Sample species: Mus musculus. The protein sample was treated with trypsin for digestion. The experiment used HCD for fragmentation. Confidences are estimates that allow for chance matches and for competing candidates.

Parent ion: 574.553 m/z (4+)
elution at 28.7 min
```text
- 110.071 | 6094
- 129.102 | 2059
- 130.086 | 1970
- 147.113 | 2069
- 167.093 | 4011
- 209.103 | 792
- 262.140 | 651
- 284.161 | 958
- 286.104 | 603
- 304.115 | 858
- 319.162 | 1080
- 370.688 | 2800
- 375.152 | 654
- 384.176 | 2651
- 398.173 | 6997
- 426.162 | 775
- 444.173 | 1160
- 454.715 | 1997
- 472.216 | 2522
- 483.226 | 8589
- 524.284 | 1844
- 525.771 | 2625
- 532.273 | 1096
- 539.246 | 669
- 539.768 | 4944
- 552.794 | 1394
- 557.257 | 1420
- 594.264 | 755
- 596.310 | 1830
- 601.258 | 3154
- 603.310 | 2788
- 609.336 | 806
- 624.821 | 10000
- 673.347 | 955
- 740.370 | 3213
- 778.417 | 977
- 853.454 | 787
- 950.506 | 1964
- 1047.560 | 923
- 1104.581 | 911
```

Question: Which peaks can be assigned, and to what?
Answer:
147.113	y(1)
262.140	y(2)
319.162	y(3)
532.273	y(5)
603.310	y(6)
740.370	y(7)
370.688	y(7)++
853.454	y(8)
950.506	y(9)
1047.560	y(10)
524.284	y(10)++
1104.581	y(11)
552.794	y(11)++
609.336	y(12)++
472.216	b(4)
601.258	b(5)
398.173	b(6)++
454.715	b(7)++
483.226	b(8)++
539.768	b(9)++
596.310	b(10)++
624.821	b(11)++
673.347	b(12)++
778.417	b(14)++
129.102	y(1)-H2O
130.086	y(1)-NH3
209.103	internal-HA
110.071	immonium H

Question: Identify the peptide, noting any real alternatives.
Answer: RAEDEH(+57.02)LGILGPPIHANVGDK
Conf.: 90%

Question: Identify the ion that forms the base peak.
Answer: Assignment for m/z 624.821: b(11)++, i.e. the first 11 residues (RAEDEHLGILG), charge 2+.

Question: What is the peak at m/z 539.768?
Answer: m/z 539.768 is labelled b(9)++, which refers to the first 9 residues (RAEDEHLGI), charge 2+.

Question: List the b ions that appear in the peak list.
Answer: b4, b5, b6, b7, b8, b9, b10, b11, b12 and b14.